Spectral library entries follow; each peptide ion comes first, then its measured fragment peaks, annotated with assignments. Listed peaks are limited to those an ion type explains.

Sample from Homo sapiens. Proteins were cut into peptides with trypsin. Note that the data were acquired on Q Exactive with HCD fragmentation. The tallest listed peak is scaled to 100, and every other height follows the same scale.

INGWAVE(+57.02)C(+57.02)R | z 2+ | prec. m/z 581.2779
(86.098 100%) [Imm-L/I],(87.056 4%) [Imm-N],(158.093 3%) [y1-NH3],(159.091 24%) [Imm-W],(172.072 6%) [internal NG]
(175.119 15%) [y1],(200.139 6%) [a2],(211.108 10%) [b2-NH3],(216.114 5%) [internal GW-CO],(228.134 23%) [b2]
(244.109 6%) [internal GW],(267.145 6%) [b3-H2O],(268.131 2%) [b3-NH3],(285.156 16%) [b3],(315.146 3%) [internal GWA]
(318.123 3%) [y2-NH3],(335.150 8%) [y2],(358.150 8%) [internal NGW],(430.690 4%) [y6-NH3²⁺],(521.214 24%) [y3]
(620.281 33%) [y4],(691.319 62%) [y5],(877.402 9%) [y6],(934.420 21%) [y7],(1048.461 5%) [y8]
Confidence: very likely, 90%

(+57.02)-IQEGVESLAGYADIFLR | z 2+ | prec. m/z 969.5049
(143.118 100%) [a1],(175.119 11%) [y1],(229.118 2%) [internal VE],(240.098 2%) [internal QE-H2O],(258.109 9%) [internal QE]
(268.130 2%) [internal EGV-H2O],(271.176 10%) [a2],(286.140 2%) [internal EGV],(288.203 5%) [y2],(299.171 69%) [b2]
(315.130 5%) [internal QEG],(411.188 3%) [b3-NH3],(414.199 2%) [internal QEGV],(415.183 4%) [internal EGVE],(428.214 39%) [b3]
(435.272 15%) [y3],(485.236 42%) [b4],(548.356 32%) [y4],(556.310 16%) [a5],(567.276 3%) [b5-NH3]
(584.305 25%) [b5],(663.383 9%) [y5],(696.324 4%) [b6-NH3],(713.346 15%) [b6],(734.420 16%) [y6]
(782.369 14%) [b7-H2O],(800.377 6%) [b7],(875.446 3%) [y16-H2O²⁺],(895.453 7%) [b8-H2O],(897.482 12%) [y7]
(954.505 56%) [y8],(984.501 2%) [b9],(1025.543 59%) [y9],(1138.626 18%) [y10],(1225.660 39%) [y11]
(1336.694 6%) [y12-H2O],(1354.704 45%) [y12],(1453.769 7%) [y13],(1510.792 27%) [y14],(1621.825 6%) [y15-H2O]
(1639.838 32%) [y15],(1750.869 4%) [y16-NH3],(1767.888 3%) [y16]
Confidence: very likely, 90%